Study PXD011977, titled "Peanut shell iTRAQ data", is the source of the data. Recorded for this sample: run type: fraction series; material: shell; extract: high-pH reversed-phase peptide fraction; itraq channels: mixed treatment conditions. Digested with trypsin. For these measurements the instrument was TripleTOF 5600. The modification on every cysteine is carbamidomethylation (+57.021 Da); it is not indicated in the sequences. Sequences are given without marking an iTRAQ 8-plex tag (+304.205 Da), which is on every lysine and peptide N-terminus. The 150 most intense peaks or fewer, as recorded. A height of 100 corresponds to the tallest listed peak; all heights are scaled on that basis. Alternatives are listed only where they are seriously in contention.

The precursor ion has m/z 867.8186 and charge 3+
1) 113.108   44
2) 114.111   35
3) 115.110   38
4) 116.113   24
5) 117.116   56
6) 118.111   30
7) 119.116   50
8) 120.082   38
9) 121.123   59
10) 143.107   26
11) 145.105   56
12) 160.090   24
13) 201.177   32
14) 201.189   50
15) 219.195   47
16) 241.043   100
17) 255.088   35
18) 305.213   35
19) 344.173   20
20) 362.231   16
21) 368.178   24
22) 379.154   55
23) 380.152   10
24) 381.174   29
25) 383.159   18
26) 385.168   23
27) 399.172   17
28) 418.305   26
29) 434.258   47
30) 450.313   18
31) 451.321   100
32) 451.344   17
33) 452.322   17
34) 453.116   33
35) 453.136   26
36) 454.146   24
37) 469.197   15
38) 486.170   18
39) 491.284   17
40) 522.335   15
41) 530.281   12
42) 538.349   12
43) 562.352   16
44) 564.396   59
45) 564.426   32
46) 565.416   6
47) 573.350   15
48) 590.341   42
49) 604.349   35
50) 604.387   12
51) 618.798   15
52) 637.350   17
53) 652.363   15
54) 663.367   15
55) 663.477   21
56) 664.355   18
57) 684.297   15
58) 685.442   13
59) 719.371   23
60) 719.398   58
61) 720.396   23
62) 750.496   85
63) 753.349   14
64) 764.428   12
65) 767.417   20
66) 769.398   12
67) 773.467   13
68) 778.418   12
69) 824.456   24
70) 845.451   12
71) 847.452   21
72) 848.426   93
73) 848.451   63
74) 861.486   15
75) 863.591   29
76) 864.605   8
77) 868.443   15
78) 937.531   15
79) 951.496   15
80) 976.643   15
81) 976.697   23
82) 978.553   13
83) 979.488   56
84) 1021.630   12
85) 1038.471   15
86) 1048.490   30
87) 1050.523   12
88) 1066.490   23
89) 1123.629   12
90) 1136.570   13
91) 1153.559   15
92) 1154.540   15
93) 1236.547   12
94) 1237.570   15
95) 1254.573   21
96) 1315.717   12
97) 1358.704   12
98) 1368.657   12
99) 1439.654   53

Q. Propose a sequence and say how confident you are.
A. EGIDEMSSTNASVLLSVLK
Assignment confidence: very high

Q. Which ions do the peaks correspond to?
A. reporter ion = 113.108, reporter ion = 114.111, reporter ion = 115.110, reporter ion = 116.113, reporter ion = 117.116, reporter ion = 118.111, reporter ion = 119.116, tag ion = 305.213, b1 = 434.258, y1 = 451.321, y1 M+1 = 452.322, b2 = 491.284, y2 = 564.396, b3 = 604.349, y3 = 663.477, b4 = 719.398, b4 M+1 = 720.396, y4 = 750.496, b5 = 848.426, y5 = 863.591, b6 = 979.488, b7-H2O = 1048.490, b7 = 1066.490, b9 = 1254.573, b11 = 1439.654

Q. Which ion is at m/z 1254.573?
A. You are looking at b9 at m/z 1254.573, which corresponds to the first 9 residues (EGIDEMSST), charge 1+.

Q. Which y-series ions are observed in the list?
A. y1, y2, y3, y4 and y5.